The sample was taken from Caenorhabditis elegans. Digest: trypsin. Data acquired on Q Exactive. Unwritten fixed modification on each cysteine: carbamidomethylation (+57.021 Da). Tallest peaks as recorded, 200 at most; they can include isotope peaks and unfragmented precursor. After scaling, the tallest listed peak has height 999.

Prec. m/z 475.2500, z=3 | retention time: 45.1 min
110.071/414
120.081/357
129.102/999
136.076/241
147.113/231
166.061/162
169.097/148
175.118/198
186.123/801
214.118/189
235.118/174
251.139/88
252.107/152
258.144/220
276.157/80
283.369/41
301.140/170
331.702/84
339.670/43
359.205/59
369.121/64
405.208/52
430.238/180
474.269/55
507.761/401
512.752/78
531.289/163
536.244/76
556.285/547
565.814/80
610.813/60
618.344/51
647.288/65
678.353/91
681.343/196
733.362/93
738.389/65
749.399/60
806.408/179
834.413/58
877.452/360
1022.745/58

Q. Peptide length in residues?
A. Peptide length = 13 residues.

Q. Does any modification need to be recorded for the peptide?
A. None to report.

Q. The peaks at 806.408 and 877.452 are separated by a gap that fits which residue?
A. The match is alanine (A): gap 71.044, residue mass 71.037.

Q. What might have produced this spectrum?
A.
- NVVPHAQFTASPR	strong

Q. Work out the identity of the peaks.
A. 110.071 = imm H | 120.081 = imm F | 175.118 = y1 | 186.123 = a2 | 214.118 = b2 | 235.118 = internal-PH | 359.205 = y3 | 430.238 = y4 | 507.761 = y9++ | 531.289 = y5 | 556.285 = y10++ | 618.344 = b6 | 678.353 = y6 | 806.408 = y7 | 877.452 = y8

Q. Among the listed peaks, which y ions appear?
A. y1, y3, y4, y5, y6, y7, y8, y9 and y10.

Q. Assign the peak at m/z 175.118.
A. At m/z 175.118: y1, corresponding to the last residue (R), charge 1+.

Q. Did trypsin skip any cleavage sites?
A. Zero.

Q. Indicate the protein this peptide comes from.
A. L-type lectin-like domain-containing protein (ile-2, Q22170), residues 285 to 297.